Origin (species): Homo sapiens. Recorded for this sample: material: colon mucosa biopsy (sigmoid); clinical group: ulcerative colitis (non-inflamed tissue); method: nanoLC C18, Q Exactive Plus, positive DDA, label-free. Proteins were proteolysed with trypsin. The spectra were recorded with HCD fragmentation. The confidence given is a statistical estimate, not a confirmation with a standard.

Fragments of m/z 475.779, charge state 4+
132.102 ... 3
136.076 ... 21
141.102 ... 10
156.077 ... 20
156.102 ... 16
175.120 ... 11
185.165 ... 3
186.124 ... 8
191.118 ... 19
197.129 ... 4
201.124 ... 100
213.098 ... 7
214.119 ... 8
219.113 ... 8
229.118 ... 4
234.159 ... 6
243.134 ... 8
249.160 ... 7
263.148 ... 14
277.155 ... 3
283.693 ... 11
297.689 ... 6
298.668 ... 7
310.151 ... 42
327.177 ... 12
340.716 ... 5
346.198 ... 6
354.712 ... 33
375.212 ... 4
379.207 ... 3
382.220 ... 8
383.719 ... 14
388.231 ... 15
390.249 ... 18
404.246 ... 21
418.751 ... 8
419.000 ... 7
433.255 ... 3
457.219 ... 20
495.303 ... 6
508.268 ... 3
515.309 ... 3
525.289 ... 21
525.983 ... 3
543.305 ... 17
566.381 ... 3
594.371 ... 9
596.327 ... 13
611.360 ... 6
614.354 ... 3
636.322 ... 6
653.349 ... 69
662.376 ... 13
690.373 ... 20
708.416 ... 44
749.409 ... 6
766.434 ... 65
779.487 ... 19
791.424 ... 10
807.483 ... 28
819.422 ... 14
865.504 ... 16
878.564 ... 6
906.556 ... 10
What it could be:
1) DIPQRLVNVVLGAHNVR - 99%
Mods: none
Molecular formula: C83H142N28O23
Bond coverage: 8 of 16
Protein: Myeloblastin (PRTN3, P24158)
Species: Homo sapiens
Annotation: 175.120 y1, 186.124 internal-VN-CO, 201.124 a2, 214.119 internal-VN, 229.118 b2, 263.148 y4^2+, 298.668 y5^2+, 327.177 y6^2+, 375.212 y7-NH3^2+, 379.207 internal-LGAH, 382.220 internal-PQR, 383.719 y7^2+, 388.231 y3, 418.751 y15^4+, 419.000 y15^4+ isotope, 433.255 y8^2+, 495.303 internal-IPQR, 508.268 y4-NH3, 525.289 y4, 594.371 internal-PQRLV, 596.327 y5, 636.322 y6-NH3, 653.349 y6, 708.416 internal-PQRLVN, 749.409 y7-NH3, 766.434 y7, 865.504 y8